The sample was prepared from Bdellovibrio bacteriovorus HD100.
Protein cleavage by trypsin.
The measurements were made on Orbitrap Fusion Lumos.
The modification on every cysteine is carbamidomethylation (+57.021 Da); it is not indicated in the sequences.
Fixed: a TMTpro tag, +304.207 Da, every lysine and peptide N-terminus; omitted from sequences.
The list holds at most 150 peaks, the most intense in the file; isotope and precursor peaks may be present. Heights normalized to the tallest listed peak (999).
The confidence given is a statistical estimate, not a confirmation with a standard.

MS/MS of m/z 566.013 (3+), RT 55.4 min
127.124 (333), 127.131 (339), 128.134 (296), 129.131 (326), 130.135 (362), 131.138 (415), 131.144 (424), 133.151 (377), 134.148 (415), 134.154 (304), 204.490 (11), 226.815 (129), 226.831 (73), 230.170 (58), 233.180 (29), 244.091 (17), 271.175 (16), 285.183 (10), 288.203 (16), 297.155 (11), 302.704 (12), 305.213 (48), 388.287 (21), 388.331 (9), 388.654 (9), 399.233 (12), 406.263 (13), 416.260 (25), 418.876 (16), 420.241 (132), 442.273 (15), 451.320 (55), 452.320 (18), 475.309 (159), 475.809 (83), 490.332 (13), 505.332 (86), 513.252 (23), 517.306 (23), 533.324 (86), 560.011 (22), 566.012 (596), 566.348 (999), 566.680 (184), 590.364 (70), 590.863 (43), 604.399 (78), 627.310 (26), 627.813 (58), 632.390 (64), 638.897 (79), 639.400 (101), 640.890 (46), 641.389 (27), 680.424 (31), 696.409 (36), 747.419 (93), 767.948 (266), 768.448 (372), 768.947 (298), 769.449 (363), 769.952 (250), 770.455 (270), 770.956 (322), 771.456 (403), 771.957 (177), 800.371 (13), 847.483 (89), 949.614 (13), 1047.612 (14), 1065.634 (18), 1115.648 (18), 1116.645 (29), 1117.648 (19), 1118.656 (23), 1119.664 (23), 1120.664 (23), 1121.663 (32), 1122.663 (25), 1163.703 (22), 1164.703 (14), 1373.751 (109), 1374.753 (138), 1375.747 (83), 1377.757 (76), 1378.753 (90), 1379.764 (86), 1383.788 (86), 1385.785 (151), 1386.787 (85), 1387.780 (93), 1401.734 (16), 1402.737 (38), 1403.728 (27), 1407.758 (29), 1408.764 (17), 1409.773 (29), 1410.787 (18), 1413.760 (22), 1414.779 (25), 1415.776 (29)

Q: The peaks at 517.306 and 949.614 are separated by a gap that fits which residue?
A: Peak-to-peak difference 432.308; matches lysine (K) with a TMTpro tag, residue mass 432.302.

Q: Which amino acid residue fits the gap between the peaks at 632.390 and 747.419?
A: Gap of 115.029 observed, consistent with residue mass 115.027 for aspartate (D).

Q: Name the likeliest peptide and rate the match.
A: {"DLVDKTQLR": "99%"}

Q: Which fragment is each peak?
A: 566.348 -> prec^3+ M+1, 566.012 -> prec^3+, 131.144 -> reporter ion, 131.138 -> reporter ion, 134.148 -> reporter ion, 133.151 -> reporter ion, 130.135 -> reporter ion, 127.131 -> reporter ion, 127.124 -> reporter ion, 129.131 -> reporter ion, 134.154 -> reporter ion, 128.134 -> reporter ion, 566.680 -> prec^3+ M+2, 475.309 -> y5^2+, 420.241 -> b1, 639.400 -> y8^2+ M+1, 747.419 -> b4, 505.332 -> a2, 533.324 -> b2, 475.809 -> y5^2+ M+1, 638.897 -> y8^2+, 604.399 -> a3, 590.364 -> b5^2+, 632.390 -> b3, 305.213 -> intact tag, 640.890 -> b6^2+, 590.863 -> b5^2+ M+1, 696.409 -> b7-NH3^2+, 641.389 -> b6^2+ M+1, 416.260 -> y3, 517.306 -> y4, 560.011 -> prec-H2O^3+, 1163.703 -> y7, 271.175 -> y2-NH3, 288.203 -> y2, 1164.703 -> y7 M+1, 1047.612 -> y6-NH3, 949.614 -> y5, 399.233 -> y3-NH3

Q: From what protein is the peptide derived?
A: Acetyl-CoA acyltransferase (Bd2070, Q6MLE2), residues 42 to 50.

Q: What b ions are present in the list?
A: b1, b2, b3, b4, b5 and b6.

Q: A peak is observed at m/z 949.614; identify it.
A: Ion: y5. m/z: 949.614. Corresponds to the last 5 residues (KTQLR), charge 1+.

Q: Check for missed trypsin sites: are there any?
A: Uncut after K5; total 1.